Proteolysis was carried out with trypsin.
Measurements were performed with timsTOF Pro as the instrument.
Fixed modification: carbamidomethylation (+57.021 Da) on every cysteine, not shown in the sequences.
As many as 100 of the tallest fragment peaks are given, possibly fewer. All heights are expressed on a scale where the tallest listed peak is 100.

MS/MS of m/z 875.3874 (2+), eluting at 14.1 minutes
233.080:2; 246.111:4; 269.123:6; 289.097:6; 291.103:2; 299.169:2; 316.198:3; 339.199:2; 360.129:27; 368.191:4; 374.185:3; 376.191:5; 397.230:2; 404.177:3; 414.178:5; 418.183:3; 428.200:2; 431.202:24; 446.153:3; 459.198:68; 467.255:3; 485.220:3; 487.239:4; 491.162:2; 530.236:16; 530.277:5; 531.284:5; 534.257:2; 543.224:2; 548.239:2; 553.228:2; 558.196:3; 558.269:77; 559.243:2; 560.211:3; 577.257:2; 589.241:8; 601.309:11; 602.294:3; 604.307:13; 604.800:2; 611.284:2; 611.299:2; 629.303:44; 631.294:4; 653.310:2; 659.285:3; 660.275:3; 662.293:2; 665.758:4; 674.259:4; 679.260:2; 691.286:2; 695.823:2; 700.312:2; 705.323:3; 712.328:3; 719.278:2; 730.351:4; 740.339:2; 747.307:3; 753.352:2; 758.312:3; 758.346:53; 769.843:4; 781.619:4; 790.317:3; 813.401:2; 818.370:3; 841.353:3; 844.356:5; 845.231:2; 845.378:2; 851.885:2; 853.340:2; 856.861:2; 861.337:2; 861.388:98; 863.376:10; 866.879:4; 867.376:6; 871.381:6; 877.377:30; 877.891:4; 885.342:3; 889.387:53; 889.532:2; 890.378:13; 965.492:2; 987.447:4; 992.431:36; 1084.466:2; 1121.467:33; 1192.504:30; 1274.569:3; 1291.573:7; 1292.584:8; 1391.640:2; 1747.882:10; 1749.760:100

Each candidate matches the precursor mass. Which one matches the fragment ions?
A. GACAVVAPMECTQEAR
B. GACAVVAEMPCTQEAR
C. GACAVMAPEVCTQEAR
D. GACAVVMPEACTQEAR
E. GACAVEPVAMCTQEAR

The answer is B.

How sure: very high
Peak labels: 1749.760 = p, 861.388 = y7, 558.269 = b6, 459.198 = b5, 889.387 = b9, 758.346 = b8, 629.303 = b7, 992.431 = y8, 1121.467 = y9, 1192.504 = y10, 360.129 = b4, 604.307 = y5, 601.309 = a7, 1292.584 = y11 13C, 1291.573 = y11, 289.097 = b3, 871.381 = b9-H2O, 867.376 = p-NH3^2 13C, 844.356 = y7-NH3, 530.277 = a6, 730.351 = a8, 866.879 = p-NH3^2, 747.307 = y6-NH3, 695.823 = y12^2, 740.339 = b8-H2O, 611.299 = b7-H2O